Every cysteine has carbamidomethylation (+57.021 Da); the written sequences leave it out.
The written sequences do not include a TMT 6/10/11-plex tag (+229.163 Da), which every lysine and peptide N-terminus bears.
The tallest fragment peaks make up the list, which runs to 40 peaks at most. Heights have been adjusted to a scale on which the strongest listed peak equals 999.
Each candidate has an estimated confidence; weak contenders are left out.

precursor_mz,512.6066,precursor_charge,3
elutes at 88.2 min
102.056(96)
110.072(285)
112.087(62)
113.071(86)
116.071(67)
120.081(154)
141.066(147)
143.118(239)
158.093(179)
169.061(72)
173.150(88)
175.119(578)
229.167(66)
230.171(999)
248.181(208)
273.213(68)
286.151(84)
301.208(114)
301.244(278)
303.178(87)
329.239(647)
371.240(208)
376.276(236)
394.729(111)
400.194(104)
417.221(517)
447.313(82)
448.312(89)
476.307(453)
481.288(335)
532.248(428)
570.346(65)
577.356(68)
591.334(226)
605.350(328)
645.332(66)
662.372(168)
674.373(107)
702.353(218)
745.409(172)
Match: VFEGTAGIDNQR
Probability: 99%
Calculated mass: 1534.7943 Da
Intensity explained: 67%
Backbone bonds with an ion: 10 of 11
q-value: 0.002
Protein match: Vacuolar proton pump subunit B (ATPVB, R1ESF0)
Observed mass: 1534.798 Da
Termini: one end was not made by the enzyme
Stretches of unproven order: T5-A6
Marked peaks:
- imm E, 102.056
- imm R-NH3, 112.087
- imm F, 120.081
- y1-NH3, 158.093
- y1, 175.119
- cleaved tag, 230.171
- y2-NH3, 286.151
- a1, 301.244
- y2, 303.178
- b1, 329.239
- y3-NH3, 400.194
- y3, 417.221
- a2, 448.312
- b2, 476.307
- y4, 532.248
- a3, 577.356
- b3, 605.350
- y5, 645.332
- b4, 662.372
- y6, 702.353
- b5-H2O, 745.409

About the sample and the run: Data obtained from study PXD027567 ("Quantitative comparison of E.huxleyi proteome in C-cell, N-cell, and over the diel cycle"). Species sampled: Emiliania huxleyi. The peptides come from proteins digested with trypsin. MS2 spectra: HCD, acquired on Q Exactive HF.